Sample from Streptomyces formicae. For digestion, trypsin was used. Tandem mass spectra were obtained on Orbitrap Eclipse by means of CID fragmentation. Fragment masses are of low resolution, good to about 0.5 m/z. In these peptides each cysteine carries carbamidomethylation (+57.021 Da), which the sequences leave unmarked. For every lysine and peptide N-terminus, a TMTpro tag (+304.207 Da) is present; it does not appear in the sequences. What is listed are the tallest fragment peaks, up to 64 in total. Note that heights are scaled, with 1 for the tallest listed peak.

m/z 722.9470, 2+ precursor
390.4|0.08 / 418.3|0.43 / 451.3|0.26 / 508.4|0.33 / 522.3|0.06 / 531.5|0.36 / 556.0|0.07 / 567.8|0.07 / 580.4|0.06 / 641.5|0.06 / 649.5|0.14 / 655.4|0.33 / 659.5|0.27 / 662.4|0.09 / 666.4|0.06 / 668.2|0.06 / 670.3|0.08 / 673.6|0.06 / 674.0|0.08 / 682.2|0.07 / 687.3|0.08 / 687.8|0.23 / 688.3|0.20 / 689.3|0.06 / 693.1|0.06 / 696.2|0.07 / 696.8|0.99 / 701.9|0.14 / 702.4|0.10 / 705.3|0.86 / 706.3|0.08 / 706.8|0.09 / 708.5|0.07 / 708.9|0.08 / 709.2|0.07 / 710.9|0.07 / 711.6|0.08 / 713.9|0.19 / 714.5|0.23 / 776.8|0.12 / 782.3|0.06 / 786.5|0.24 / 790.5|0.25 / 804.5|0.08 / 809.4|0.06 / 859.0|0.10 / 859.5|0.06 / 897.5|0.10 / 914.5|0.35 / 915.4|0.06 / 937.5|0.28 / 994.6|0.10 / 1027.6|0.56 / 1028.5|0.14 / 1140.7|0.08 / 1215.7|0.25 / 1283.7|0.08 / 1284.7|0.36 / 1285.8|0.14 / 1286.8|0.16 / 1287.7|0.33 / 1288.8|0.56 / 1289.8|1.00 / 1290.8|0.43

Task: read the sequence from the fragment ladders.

Neutral mass 1443.879 Da (precursor m/z 722.9470, 2+).

y series read C-terminus first; origin at water plus a proton (19.018):
y1 451.3: +432.3 = K(+304.21)
y2 508.4: +57.1 = G
y3 655.4: +147.0 = F
y4 786.5: +131.1 = M
y5 914.5: +128.0 = Q
y6 1027.6: +113.1 = L/I
The last y ion falls 417.3 short of MH+, which corresponds to L/I with the terminal +304.21

For the b series, read from the N-terminus and start from a proton (1.007):
b1 418.3: +417.3 = L/I with the terminal +304.21
b2 531.5: +113.2 = L/I
b3 659.5: +128.0 = Q
b4 790.5: +131.0 = M
b5 937.5: +147.0 = F
b6 994.6: +57.1 = G
Last b ion to MH+ minus water: 432.3 = K(+304.21)

With a calculated mass of 1443.877 Da, LIQMFGK is the matched peptide. These steps cannot tell L from I.

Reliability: very high
Peak labels: y1 (451.3), y2 (508.4), y3 (655.4), y4 (786.5), y5 (914.5), y6 (1027.6), b1 (418.3), b2 (531.5), b3 (659.5), b4 (790.5), b5 (937.5), b6 (994.6), y5-NH3 (897.5), b3-H2O (641.5), a1 (390.4), prec-H2O++ (713.9), y5 iso1 (915.4), y6 iso1 (1028.5)